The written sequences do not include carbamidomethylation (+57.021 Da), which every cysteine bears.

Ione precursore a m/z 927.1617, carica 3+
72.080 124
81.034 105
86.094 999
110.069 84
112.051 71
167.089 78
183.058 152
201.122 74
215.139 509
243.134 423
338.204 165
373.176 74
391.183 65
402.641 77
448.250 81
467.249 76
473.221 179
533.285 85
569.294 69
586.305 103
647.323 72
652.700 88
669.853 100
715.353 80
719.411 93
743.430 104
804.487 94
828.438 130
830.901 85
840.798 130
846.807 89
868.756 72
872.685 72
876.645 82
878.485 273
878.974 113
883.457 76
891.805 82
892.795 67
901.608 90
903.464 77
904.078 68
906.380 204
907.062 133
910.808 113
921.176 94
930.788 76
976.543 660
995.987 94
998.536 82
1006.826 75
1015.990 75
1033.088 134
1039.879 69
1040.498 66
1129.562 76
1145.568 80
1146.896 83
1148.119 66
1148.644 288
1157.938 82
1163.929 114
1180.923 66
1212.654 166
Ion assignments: 72.080 immonium V, 110.069 immonium H, 201.122 y2-NH3, 215.139 a2, 243.134 b2, 467.249 b4-H2O, 473.221 int LETE, 586.305 b5, 715.353 b6, 828.438 b7, 878.485 y17++, 921.176 parent-H2O+++, 976.543 y19++, 1033.088 y20++, 1148.644 y12-NH3, 1212.654 y23++
Suggested sequence: EILETEIPVFGICLGHQLLALASGAK
Confidence: fairly confident, 90%
Competing matches: nothing close
Calculated monoisotopic mass: 2778.4990 Da; Bond coverage: 6 of 25; Taxon: Pseudomonas taiwanensis; Residues whose order the peaks leave open: E1-I2, E4-T5, P8-V9, F10-K26

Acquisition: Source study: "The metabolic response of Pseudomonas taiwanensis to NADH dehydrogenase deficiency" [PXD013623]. The sample under study is from Pseudomonas taiwanensis. Sample details: strain: VLB120; material: cells. The sample was digested using trypsin. Note that the instrument was 6550 iFunnel Q-TOF LC/MS.